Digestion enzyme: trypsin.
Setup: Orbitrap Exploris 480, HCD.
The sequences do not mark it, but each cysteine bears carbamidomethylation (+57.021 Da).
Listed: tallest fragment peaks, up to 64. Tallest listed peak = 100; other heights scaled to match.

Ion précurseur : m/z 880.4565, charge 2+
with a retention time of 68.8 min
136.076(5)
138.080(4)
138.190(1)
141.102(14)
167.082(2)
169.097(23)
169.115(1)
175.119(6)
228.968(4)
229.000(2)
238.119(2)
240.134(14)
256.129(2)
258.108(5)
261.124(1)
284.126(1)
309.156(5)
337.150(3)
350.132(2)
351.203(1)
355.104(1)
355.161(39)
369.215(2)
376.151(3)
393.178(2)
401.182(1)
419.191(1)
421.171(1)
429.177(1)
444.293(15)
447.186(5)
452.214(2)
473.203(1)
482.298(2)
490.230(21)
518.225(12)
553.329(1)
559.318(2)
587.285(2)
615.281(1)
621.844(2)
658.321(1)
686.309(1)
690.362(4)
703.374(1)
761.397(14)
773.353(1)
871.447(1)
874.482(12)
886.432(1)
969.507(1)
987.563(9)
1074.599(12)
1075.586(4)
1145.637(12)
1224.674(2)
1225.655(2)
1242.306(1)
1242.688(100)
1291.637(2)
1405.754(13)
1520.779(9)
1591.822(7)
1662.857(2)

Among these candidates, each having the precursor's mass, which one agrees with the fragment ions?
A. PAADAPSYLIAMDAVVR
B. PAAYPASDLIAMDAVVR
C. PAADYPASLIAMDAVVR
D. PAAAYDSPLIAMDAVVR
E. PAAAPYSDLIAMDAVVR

Pick C, PAADYPASLIAMDAVVR. Matched b and y ion counts: 17 for A, 15 for B, 24 for C, 14 for D and 15 for E.

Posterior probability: 99%
Marked peaks:
m/z 1242.688: y_12
m/z 355.161: b_4
m/z 169.097: b_2
m/z 490.230: a_5
m/z 444.293: y_4
m/z 761.397: y_7
m/z 240.134: b_3
m/z 141.102: a_2
m/z 1405.754: y_13
m/z 1074.599: y_10
m/z 874.482: y_8
m/z 1145.637: y_11
m/z 518.225: b_5
m/z 1520.779: y_14
m/z 987.563: y_9
m/z 1591.822: y_15
m/z 175.119: y_1
m/z 136.076: Y immonium
m/z 447.186: int ADYP
m/z 258.108: int AAD
m/z 690.362: y_6
m/z 376.151: int DYP
m/z 337.150: b_4-H2O
m/z 1662.857: y_16
m/z 621.844: y_12^2
m/z 369.215: int PASL
m/z 559.318: y_5
m/z 1224.674: y_12-H2O
m/z 256.129: int PAS
m/z 1225.655: y_12-NH3
m/z 238.119: int PAS-H2O
m/z 482.298: int PASLI
m/z 350.132: int ADY
m/z 587.285: a_6
m/z 261.124: int YP
m/z 686.309: b_7
m/z 773.353: b_8
m/z 871.447: prec-H2O^2
m/z 703.374: y_13^2
m/z 886.432: b_9
m/z 658.321: a_7
m/z 419.191: int YPAS
m/z 421.171: int AADY
m/z 615.281: b_6